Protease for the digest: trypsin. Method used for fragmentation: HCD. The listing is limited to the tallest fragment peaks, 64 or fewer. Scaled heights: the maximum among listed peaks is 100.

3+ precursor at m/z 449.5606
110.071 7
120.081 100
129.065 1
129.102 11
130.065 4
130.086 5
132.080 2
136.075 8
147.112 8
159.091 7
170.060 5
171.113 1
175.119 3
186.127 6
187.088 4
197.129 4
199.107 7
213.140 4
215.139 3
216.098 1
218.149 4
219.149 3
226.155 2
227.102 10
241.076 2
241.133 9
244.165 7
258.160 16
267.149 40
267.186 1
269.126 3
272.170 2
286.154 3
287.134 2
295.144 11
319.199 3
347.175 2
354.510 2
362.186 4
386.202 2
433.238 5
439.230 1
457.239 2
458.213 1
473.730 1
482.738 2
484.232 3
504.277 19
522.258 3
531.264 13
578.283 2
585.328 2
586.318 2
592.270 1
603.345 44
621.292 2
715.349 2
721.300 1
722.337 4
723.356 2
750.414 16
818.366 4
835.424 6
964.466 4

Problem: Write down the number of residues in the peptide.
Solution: It has 11 residues.

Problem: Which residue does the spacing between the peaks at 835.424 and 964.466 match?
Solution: The residue mass of glutamate (E) is 129.043, which matches the gap of 129.042.

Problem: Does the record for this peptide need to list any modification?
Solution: None.

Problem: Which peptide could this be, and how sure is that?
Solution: WVPEITHHCPK
Probability: 0.99
Lower-ranked matches: none

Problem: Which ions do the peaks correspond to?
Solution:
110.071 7 imm H
120.081 100 none
129.065 1 none
129.102 11 y1-H2O
130.065 4 none
130.086 5 y1-NH3
132.080 2 none
136.075 8 none
147.112 8 y1
159.091 7 imm W
170.060 5 none
171.113 1 none
175.119 3 none
186.127 6 none
187.088 4 none
197.129 4 none
199.107 7 none
213.140 4 none
215.139 3 none
216.098 1 none
218.149 4 none
219.149 3 none
226.155 2 y2-H2O
227.102 10 none
241.076 2 none
241.133 9 none
244.165 7 y2
258.160 16 a2
267.149 40 none
267.186 1 none
269.126 3 none
272.170 2 none
286.154 3 b2
287.134 2 none
295.144 11 none
319.199 3 none
347.175 2 y3
354.510 2 y9+++
362.186 4 none
386.202 2 none
433.238 5 none
439.230 1 none
457.239 2 none
458.213 1 none
473.730 1 y8-H2O++
482.738 2 y8++
484.232 3 y4
504.277 19 none
522.258 3 y9-H2O++
531.264 13 y9++
578.283 2 none
585.328 2 none
586.318 2 none
592.270 1 none
603.345 44 none
621.292 2 y5
715.349 2 none
721.300 1 none
722.337 4 y6
723.356 2 none
750.414 16 none
818.366 4 none
835.424 6 y7
964.466 4 y8